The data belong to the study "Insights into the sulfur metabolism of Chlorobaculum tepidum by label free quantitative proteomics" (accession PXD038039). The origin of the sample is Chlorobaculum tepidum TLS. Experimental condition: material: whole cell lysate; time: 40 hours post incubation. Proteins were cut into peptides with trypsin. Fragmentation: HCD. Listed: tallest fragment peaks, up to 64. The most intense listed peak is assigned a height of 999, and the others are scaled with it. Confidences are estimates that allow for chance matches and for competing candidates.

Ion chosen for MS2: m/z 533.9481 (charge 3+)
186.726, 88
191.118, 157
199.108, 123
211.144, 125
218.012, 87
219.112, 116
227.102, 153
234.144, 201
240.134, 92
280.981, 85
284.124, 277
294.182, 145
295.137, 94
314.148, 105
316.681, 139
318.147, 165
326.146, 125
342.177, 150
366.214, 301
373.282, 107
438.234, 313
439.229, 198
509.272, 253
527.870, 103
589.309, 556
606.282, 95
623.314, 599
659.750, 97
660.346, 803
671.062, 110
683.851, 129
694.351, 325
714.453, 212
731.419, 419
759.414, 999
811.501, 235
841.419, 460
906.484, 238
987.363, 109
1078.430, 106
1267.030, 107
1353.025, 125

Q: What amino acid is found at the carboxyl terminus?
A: K (lysine).

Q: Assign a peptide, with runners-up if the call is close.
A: FGRLDAVFANAGFSK (confident)

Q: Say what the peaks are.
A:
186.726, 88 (n/a)
191.118, 157 (int(FA-CO))
199.108, 123 (n/a)
211.144, 125 (n/a)
218.012, 87 (n/a)
219.112, 116 (int(FA))
227.102, 153 (n/a)
234.144, 201 (y(2)+)
240.134, 92 (n/a)
280.981, 85 (n/a)
284.124, 277 (n/a)
294.182, 145 (n/a)
295.137, 94 (n/a)
314.148, 105 (int(ANAG))
316.681, 139 (n/a)
318.147, 165 (n/a)
326.146, 125 (n/a)
342.177, 150 (n/a)
366.214, 301 (n/a)
373.282, 107 (n/a)
438.234, 313 (y(4)+)
439.229, 198 (n/a)
509.272, 253 (y(5)+)
527.870, 103 (n/a)
589.309, 556 (b(5)+)
606.282, 95 (y(6)-NH3+)
623.314, 599 (y(6)+)
659.750, 97 (n/a)
660.346, 803 (b(6)+)
671.062, 110 (n/a)
683.851, 129 (b(13)++)
694.351, 325 (y(7)+)
714.453, 212 (n/a)
731.419, 419 (a(7)+)
759.414, 999 (b(7)+)
811.501, 235 (n/a)
841.419, 460 (y(8)+)
906.484, 238 (b(8)+)
987.363, 109 (n/a)
1078.430, 106 (n/a)
1267.030, 107 (n/a)
1353.025, 125 (n/a)

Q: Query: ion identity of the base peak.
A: The ion b(7)+ gives the peak at m/z 759.414; it corresponds to the first 7 residues (FGRLDAV), charge 1+.

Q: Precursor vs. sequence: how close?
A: The deviation from the calculated m/z of 533.9475 is +1.2 ppm.